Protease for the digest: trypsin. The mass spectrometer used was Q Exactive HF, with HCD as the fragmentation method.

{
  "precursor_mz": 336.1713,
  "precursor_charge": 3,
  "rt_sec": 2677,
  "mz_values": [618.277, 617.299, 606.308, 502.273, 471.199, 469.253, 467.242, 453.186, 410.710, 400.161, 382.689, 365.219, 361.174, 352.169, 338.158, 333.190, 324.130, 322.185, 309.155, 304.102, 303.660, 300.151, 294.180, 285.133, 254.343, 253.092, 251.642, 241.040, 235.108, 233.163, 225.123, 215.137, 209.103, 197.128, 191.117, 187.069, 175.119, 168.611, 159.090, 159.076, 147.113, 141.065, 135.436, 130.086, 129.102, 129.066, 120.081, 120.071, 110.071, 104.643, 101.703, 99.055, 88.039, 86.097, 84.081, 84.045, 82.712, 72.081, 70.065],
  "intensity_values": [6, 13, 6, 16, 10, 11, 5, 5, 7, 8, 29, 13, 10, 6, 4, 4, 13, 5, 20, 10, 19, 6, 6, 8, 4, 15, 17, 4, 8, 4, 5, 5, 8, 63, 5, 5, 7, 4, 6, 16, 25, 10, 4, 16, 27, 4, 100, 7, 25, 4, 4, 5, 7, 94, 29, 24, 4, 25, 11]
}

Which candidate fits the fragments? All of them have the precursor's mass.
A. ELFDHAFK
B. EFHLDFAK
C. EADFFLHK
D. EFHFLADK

Choose A, ELFDHAFK.

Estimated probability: 99%
Peak identities: 84.045 = immonium E-H2O, 84.081 = immonium K-NH3, 86.097 = immonium L/I, 88.039 = immonium D, 110.071 = immonium H, 120.081 = immonium F, 129.102 = y1-H2O, 130.086 = y1-NH3, 147.113 = y1, 209.103 = internal HA, 215.137 = a2, 225.123 = b2-H2O, 251.642 = y4++, 253.092 = internal DH, 294.180 = y2, 300.151 = y5-H2O++, 309.155 = y5++, 324.130 = internal DHA, 365.219 = y3, 382.689 = y6++, 400.161 = internal FDH, 471.199 = internal FDHA, 502.273 = y4, 617.299 = y5